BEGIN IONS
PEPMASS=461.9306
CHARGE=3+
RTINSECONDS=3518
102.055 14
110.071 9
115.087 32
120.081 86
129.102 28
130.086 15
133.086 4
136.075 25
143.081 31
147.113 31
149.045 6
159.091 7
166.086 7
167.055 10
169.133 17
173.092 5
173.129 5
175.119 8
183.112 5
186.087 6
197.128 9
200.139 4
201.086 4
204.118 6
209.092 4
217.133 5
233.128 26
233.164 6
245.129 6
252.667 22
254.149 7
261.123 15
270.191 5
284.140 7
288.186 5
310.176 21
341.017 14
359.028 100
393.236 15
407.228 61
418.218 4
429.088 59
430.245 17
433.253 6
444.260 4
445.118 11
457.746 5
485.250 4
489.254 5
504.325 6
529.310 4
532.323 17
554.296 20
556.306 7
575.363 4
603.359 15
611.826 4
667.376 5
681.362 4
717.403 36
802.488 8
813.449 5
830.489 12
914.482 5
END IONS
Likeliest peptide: LRYVANLFPYK (toss-up); LRYVANIFPYK (toss-up)
These differ only by I and L, which have the same mass.
Precursor neutral mass: 1382.770 Da
Ions assigned (top candidate): immonium F at 120.08; y1-18 at 129.10; y1-17 at 130.09; immonium Y at 136.08; y1 at 147.11; y3^2 at 204.12; b3^2 at 217.13; b2 at 270.19; y2 at 310.18; y3 at 407.23; y7-17^2 at 418.22; b3 at 433.25; a4 at 504.33; b4 at 532.32; y4 at 554.30; a5 at 575.36; b5 at 603.36; y5 at 667.38; b6 at 717.40; a7 at 802.49; b7 at 830.49

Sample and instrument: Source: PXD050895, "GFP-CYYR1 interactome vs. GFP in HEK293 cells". The sample was prepared from Homo sapiens. Conditions of this sample: strain: HEK293; material: cell lysate; extract: GFP-Trap affinity pull-down. Protease used: trypsin. MS2 spectra: HCD, acquired on Q Exactive HF-X.